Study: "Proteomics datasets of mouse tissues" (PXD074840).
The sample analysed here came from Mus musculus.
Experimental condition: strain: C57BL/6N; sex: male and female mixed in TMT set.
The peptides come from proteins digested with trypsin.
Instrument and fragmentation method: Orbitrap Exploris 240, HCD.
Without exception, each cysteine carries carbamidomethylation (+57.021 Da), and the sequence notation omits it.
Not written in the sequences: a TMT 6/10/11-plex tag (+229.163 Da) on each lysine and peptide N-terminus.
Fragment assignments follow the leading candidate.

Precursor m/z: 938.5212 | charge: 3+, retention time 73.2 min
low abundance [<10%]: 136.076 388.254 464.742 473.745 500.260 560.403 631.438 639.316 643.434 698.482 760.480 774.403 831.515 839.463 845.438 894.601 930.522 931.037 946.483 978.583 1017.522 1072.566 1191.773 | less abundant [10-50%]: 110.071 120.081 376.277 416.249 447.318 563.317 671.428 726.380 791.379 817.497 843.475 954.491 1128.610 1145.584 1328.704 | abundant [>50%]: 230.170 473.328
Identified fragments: 376.28: y1 +K | 473.33: y2 +P | 671.43: y4 +PT | 1128.61: y9 | 416.25: b1 +W | 563.32: b2 +F | 726.38: b3 +Y | 839.46: b4 +I | 954.49: b5 +D | 843.48: b10²⁺ | 388.25: a1 | 120.08: imm F | 136.08: imm Y | 230.17: intact tag
ID: WFYIDFGGLKPSGSEPTPK [0.99]
Modified residues: only the fixed ones | Calculated mass: 2812.5408 Da | Precursor mass error: +0.3 ppm | Protein: Electrogenic aspartate/glutamate antiporter SLC25A12, mitochondrial (Slc25a12, Q8BH59) | Species: Mus musculus | Residues whose order the peaks leave open: F6-K10, P11-E15, P16-T17